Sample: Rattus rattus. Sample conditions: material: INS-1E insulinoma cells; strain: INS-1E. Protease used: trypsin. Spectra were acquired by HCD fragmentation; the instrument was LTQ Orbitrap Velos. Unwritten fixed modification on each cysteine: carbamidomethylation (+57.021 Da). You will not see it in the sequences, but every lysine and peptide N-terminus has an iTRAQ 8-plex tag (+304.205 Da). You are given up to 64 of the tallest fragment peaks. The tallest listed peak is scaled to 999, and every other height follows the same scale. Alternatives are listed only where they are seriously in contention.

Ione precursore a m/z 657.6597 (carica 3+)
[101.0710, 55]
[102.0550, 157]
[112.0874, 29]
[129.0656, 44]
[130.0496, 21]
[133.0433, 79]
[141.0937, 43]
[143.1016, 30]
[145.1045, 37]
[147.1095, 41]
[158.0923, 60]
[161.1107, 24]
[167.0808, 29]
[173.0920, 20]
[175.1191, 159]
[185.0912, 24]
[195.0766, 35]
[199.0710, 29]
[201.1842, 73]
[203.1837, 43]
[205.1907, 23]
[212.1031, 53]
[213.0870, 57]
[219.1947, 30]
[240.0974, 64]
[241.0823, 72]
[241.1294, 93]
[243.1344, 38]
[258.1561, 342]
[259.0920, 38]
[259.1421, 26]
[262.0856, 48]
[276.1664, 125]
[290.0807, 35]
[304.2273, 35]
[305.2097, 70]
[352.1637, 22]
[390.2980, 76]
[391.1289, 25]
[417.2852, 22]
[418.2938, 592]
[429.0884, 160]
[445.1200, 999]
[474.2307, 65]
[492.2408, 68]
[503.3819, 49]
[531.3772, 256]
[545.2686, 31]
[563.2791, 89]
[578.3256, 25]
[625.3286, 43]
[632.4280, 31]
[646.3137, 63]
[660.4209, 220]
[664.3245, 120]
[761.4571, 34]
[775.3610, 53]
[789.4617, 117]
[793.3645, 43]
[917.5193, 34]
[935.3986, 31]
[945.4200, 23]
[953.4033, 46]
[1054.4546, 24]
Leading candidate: LLEEQTCETASETR, confident, 99%
Mods: only the fixed ones; Formula: C73[13C]7H135N22[15N]O32S; Error: +0.2 ppm; Matched intensity: 61%
Fragment ions: 101.0710 imm Q | 102.0550 imm E | 112.0874 imm R-NH3 | 133.0433 imm C(cam) | 158.0923 y1-NH3 | 173.0920 int TA | 175.1191 y1 | 241.0823 int EE-H2O | 243.1344 int LE | 258.1561 y2-H2O | 259.0920 int EE | 259.1421 y2-NH3 | 262.0856 int TC | 276.1664 y2 | 290.0807 int CE | 305.2097 intact tag | 390.2980 a1 | 391.1289 int TCE | 418.2938 b1 | 474.2307 y4-H2O | 492.2408 y4 | 503.3819 a2 | 531.3772 b2 | 545.2686 y5-H2O | 563.2791 y5 | 632.4280 a3 | 646.3137 y6-H2O | 660.4209 b3 | 664.3245 y6 | 775.3610 y7-H2O | 789.4617 b4 | 793.3645 y7 | 917.5193 b5 | 935.3986 y8-H2O | 953.4033 y8 | 1054.4546 y9